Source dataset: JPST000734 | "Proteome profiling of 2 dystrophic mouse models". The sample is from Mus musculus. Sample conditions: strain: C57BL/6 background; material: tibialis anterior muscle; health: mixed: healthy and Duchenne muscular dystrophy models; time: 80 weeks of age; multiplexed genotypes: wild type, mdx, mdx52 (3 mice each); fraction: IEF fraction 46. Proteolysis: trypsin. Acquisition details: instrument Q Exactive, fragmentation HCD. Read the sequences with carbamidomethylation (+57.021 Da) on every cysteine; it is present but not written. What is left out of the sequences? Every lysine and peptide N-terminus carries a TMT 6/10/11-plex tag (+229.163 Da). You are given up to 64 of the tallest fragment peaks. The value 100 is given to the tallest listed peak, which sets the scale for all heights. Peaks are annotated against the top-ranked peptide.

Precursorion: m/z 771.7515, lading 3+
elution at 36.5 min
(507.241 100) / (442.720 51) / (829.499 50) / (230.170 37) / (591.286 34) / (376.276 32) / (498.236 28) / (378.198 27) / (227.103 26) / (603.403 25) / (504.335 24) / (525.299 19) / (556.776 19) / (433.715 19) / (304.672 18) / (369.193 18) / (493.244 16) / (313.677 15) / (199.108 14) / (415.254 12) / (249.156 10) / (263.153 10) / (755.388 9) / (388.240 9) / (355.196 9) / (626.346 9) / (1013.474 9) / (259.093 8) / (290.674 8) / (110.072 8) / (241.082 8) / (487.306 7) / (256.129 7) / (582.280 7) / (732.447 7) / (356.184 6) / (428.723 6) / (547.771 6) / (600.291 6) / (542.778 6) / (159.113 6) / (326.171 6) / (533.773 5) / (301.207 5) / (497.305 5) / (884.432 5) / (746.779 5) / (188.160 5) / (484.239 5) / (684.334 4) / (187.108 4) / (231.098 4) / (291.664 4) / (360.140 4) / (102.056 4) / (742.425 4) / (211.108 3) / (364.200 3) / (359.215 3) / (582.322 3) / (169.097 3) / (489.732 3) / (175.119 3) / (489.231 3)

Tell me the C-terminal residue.
Residue: lysine (K).

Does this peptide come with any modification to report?
Negative.

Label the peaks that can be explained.
y1 376.276; y2 504.335; y3 603.403; y4 732.447; y5 829.499; y5²⁺ 415.254; b1 301.207; b2 388.240; b3 525.299; b3²⁺ 263.153; b4 626.346; b4²⁺ 313.677; b5 755.388; b5²⁺ 378.198; b6 884.432; b6²⁺ 442.720; b7 1013.474; b7²⁺ 507.241; b8²⁺ 556.776; b9²⁺ 600.291; y2-NH3 487.306; b4-H2O²⁺ 304.672; b5-H2O²⁺ 369.193; b6-H2O²⁺ 433.715; b7-H2O²⁺ 498.236; b8-H2O²⁺ 547.771; b9-H2O²⁺ 591.286; b11-H2O²⁺ 684.334; a3 497.305; int. VS-CO 159.113; int. VS-H2O 169.097; int. VS 187.108; int. PE-CO 199.108; int. PE 227.103; int. TE 231.098; int. EE-H2O 241.082; int. EE 259.093; int. VPE 326.171; int. TEE 360.140; imm E 102.056; imm H 110.072; cleaved tag 230.170

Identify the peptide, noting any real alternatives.
ASHTEEEVSVSVPEVQK (0.99)